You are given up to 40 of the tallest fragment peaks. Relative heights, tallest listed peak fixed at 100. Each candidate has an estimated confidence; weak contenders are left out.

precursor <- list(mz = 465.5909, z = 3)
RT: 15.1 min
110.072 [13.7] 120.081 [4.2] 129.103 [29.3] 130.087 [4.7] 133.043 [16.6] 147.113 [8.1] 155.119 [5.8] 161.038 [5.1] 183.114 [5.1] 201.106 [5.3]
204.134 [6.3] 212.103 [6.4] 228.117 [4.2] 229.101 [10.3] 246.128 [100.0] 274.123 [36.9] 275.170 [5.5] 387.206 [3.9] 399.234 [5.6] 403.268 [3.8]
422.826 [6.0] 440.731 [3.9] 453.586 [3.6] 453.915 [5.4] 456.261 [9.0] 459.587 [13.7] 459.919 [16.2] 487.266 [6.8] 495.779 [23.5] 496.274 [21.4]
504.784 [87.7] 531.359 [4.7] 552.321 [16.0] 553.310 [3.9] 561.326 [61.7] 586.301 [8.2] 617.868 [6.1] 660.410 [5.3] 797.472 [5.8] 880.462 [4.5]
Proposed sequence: C(cam)IIPNHEKKAGK, probability 0.99
Mods: carbamidomethylation on C1
Chemical formula: C60H103N19O17S
Calculated monoisotopic mass: 1393.7500 Da
Explained intensity: 86%
Observed mass: 1393.751 Da
Residues whose order the peaks leave open: none
Interpreted peaks:
| m/z | ion |
|---|---|
| 110.07 | Imm-H |
| 129.10 | y1-H2O |
| 130.09 | y1-NH3 |
| 133.04 | a1 |
| 147.11 | y1 |
| 204.13 | y2 |
| 212.10 | internal PN |
| 246.13 | a2 |
| 274.12 | b2 |
| 275.17 | y3 |
| 387.21 | b3 |
| 399.23 | y7++ |
| 403.27 | y4 |
| 456.26 | y8++ |
| 459.59 | precursor-H2O+++ |
| 459.92 | precursor-NH3+++ |
| 495.78 | y9-H2O++ |
| 496.27 | y9-NH3++ |
| 504.78 | y9++ |
| 531.36 | y5 |
| 552.32 | y10-H2O++ |
| 561.33 | y10++ |
| 617.87 | y11++ |
| 660.41 | y6 |
| 797.47 | y7 |

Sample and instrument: The sample comes from Homo sapiens. The study maps the p130Cas interactome in human umbilical vein endothelial cells and how it changes over time after VEGF stimulation. Cells overexpressing wild-type p130Cas or a non-phosphorylatable 15F mutant were stimulated with VEGF for 0, 10, 30 or 60 min, and p130Cas immunoprecipitates were analysed by label-free LC-MS/MS. Isotype-matched IgG control immunoprecipitates served as background controls, with three biological replicates each in technical duplicate. The sample: strain: HUVEC; material: endothelial cell lysate immunoprecipitate; treatment: VEGF; time: 60 min; method: nanoLC-MS/MS Q Exactive, label-free DDA. Protein cleavage by trypsin. The spectra were recorded with HCD fragmentation.